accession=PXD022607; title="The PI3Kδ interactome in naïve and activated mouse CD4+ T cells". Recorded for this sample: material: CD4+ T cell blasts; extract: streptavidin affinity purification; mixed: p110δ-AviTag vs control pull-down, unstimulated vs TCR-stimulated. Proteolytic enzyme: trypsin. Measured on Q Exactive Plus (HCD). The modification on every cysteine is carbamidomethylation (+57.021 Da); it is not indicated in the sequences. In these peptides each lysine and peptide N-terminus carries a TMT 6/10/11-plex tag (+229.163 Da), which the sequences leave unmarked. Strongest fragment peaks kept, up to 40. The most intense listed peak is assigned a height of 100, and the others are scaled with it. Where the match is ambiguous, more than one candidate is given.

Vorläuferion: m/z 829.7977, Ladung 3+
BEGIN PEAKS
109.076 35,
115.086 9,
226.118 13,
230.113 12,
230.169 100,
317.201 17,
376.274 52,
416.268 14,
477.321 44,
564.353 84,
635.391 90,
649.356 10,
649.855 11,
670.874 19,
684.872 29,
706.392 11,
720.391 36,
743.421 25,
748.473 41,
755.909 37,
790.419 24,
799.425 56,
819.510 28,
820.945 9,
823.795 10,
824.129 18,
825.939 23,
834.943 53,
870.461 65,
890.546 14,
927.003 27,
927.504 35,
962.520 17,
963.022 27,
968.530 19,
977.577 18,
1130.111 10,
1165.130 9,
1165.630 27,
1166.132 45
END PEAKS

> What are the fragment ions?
{"y1": 376.274, "y2": 477.321, "y3": 564.353, "y4": 635.391, "y5": 748.473, "y6": 819.510, "y7": 890.546, "y8": 977.577, "b1": 317.201, "b2": 416.268, "b11(2+)": 649.356, "b12(2+)": 684.872, "b13(2+)": 720.391, "b14(2+)": 755.909, "b15(2+)": 799.425, "b16(2+)": 834.943, "b17(2+)": 870.461, "b18(2+)": 927.003, "b19(2+)": 962.520, "b5-NH3": 743.421, "b7-NH3": 968.530, "b15-H2O(2+)": 790.419, "b16-H2O(2+)": 825.939, "precursor-H2O(3+)": 823.795, "precursor-NH3(3+)": 824.129, "internal PQ": 226.118, "internal SAA": 230.113, "tag ion": 230.169, "b11(2+) iso1": 649.855, "b18(2+) iso1": 927.504, "b19(2+) iso1": 963.022}

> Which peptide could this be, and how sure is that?
SVSTRPQPAGSAAASAALASTK
ID confidence: very high

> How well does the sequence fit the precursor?
The m/z should be 829.8026 in theory, so the error is -5.9 ppm.

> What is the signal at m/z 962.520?
m/z 962.520 represents b19(2+), namely the first 19 residues (SVSTRPQPAGSAAASAALA), charge 2+.

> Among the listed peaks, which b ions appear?
b1, b2, b11, b12, b13, b14, b15, b16, b17, b18 and b19.